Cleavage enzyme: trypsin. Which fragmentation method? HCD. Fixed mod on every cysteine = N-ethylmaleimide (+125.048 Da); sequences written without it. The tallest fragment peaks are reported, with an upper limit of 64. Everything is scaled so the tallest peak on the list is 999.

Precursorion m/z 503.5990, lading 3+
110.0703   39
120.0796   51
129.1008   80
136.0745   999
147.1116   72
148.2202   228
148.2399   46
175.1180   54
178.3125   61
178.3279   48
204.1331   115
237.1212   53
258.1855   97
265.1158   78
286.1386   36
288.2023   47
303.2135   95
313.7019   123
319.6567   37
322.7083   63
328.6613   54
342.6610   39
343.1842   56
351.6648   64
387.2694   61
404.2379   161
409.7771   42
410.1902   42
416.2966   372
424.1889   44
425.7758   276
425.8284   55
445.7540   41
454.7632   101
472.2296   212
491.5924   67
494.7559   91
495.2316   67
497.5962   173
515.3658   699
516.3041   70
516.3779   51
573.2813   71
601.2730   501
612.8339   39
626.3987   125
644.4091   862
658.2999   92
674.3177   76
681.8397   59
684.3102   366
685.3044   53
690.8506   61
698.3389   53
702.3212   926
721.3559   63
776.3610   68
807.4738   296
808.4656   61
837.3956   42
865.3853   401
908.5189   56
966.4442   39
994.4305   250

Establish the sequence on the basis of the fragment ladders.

Precursor m/z = 503.5990, charge = 3+, neutral mass = 1507.775 Da.

Series: y; read from: C-terminus; start: water plus a proton (19.018):
y1 147.1116: +128.0938 = K
y2 303.2135: +156.1019 = R
y3 416.2966: +113.0831 = L/I
y4 515.3658: +99.0692 = V
y5 644.4091: +129.0433 = E
y6 807.4738: +163.0647 = Y
y7 908.5189: +101.0451 = T
Gap between the last y ion and the whole peptide (MH+): 600.26 = a gap, left open

The b ladder begins at 1.007 (a proton) and is read from the N-terminus:
b2 343.1842: +342.1769 = possibly R + W
b3 472.2296: +129.0454 = E
b4 601.2730: +129.0434 = E
b5 702.3212: +101.0482 = T
b6 865.3853: +163.0641 = Y
b7 994.4305: +129.0452 = E

Putting the steps together: {342.1769}EETYEVLRK. This is not a full sequence. L is written for L/I.

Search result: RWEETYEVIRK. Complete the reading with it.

RW weighs 342.180, for the gap of 342.1769.
Peptide mass: 1507.778 Da (calculated).

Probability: 0.99
Peak labels:
m/z 129.1008: y1-H2O
m/z 136.0745: imm. Y
m/z 147.1116: y1
m/z 237.1212: int TY-CO
m/z 258.1855: y4++
m/z 265.1158: int TY
m/z 303.2135: y2
m/z 313.7019: y5-H2O++
m/z 322.7083: y5++
m/z 342.6610: b5-H2O++
m/z 343.1842: b2
m/z 351.6648: b5++
m/z 404.2379: y6++
m/z 416.2966: y3
m/z 424.1889: b6-H2O++
m/z 445.7540: y7-H2O++
m/z 454.7632: y7++
m/z 472.2296: b3
m/z 497.5962: p-H2O+++
m/z 515.3658: y4
m/z 573.2813: a4
m/z 601.2730: b4
m/z 626.3987: y5-H2O
m/z 644.4091: y5
m/z 681.8397: b10++
m/z 684.3102: b5-H2O
m/z 702.3212: b5
m/z 807.4738: y6
m/z 865.3853: b6
m/z 908.5189: y7
m/z 994.4305: b7